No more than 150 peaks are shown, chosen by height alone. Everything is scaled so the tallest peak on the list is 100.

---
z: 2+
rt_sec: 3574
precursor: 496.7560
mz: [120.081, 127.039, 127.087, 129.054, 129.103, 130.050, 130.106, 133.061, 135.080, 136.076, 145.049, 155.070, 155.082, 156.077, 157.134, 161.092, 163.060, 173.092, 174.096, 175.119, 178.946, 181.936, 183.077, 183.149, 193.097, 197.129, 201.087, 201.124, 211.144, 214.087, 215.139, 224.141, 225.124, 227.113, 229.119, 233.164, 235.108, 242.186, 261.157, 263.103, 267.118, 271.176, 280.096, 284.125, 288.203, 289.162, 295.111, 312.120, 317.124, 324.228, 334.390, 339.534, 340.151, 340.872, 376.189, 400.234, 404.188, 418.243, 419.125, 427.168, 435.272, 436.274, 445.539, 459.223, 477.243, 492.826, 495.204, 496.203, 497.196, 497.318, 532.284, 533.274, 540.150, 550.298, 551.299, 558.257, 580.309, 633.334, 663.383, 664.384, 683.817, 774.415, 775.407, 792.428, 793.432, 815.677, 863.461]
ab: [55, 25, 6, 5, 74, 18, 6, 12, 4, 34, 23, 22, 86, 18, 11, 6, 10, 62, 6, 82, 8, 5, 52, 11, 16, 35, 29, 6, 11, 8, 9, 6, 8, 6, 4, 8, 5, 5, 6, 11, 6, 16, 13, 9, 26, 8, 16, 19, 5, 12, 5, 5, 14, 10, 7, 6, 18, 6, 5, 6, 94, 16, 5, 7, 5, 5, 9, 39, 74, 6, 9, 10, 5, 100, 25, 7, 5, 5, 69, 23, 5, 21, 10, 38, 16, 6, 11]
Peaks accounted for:
175.119  y1
288.203  y2
435.272  y3
550.298  y4
663.383  y5
792.428  y6
863.461  y7
201.087  b2
271.176  y2-NH3
418.243  y3-NH3
532.284  y4-H2O
533.274  y4-NH3
774.415  y6-H2O
183.077  b2-H2O
312.120  b3-H2O
173.092  a2
201.124  LD-CO internal
229.119  LD internal
235.108  DF-CO internal
263.103  DF internal
376.189  LDF internal
120.081  imm F
174.096  a2 iso1
436.274  y3 iso1
551.299  y4 iso1
664.384  y5 iso1
793.432  y6 iso1
Assignment: EAELDFIR
Probability correct: 99%
Elemental formula: C44H69N11O15
Explained intensity: 50%
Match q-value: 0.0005
Protein match: Major vault protein (PTSG_09266, F2UN76)
Location: 759-766
Protein's organism: Salpingoeca rosetta
Precursor neutral mass: 991.497 Da
Order taken from the database: none

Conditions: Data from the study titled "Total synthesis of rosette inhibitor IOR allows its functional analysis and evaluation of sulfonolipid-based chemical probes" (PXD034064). Proteolysis: trypsin.